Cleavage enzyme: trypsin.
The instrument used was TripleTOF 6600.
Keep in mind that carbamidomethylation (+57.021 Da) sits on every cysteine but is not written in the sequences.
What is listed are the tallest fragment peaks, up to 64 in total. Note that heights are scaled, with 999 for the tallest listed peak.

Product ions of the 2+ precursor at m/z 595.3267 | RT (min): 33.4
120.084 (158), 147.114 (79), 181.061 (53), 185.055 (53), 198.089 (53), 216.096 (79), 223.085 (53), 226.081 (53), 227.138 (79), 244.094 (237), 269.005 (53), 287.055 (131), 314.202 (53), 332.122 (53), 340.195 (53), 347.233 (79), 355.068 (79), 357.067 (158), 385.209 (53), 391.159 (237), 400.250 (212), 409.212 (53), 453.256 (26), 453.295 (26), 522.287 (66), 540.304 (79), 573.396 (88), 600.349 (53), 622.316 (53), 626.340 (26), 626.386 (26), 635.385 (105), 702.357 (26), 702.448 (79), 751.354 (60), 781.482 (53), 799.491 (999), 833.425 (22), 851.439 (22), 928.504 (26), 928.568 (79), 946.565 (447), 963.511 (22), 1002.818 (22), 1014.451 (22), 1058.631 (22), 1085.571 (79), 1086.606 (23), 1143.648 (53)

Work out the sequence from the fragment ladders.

From precursor m/z 595.3267 and charge 2+, the neutral mass comes to 1188.639 Da.

y series, C-terminal end first, starting from the mass of water plus a proton (19.018):
y1 147.114: +128.096 = K
y3 347.233: +200.119 = tentatively L/I + S, or T + V, order unknown
y5 573.396: +226.163 = perhaps L/I + L/I
y6 702.448: +129.052 = E
y7 799.491: +97.043 = P
y8 946.565: +147.074 = F
Step from the last y ion to MH+: 243.08 = tentatively D + Q, or E + N, or G + W, order unknown

b series | from N-terminus | start H+ (1.007):
b2 244.094: +243.087 = tentatively D + Q, or E + N, or G + W, order unknown
b3 391.159: +147.065 = F

Result: [243.087]FPE[226.163][200.119]K, incomplete where a mass is shown.

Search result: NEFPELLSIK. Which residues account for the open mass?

243.087 = NE (calculated 243.086)
226.163 = LL (calculated 226.168)
200.119 = SI (calculated 200.116)
The peptide's calculated mass is 1188.639 Da.

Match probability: 0.99
Peak annotations: 147.114 = y1, 216.096 = a2, 226.081 = b2-H2O, 244.094 = b2, 347.233 = y3, 391.159 = b3, 400.250 = y7++, 540.304 = internal PELLS, 573.396 = y5, 702.448 = y6, 781.482 = y7-H2O, 799.491 = y7, 928.568 = y8-H2O, 946.565 = y8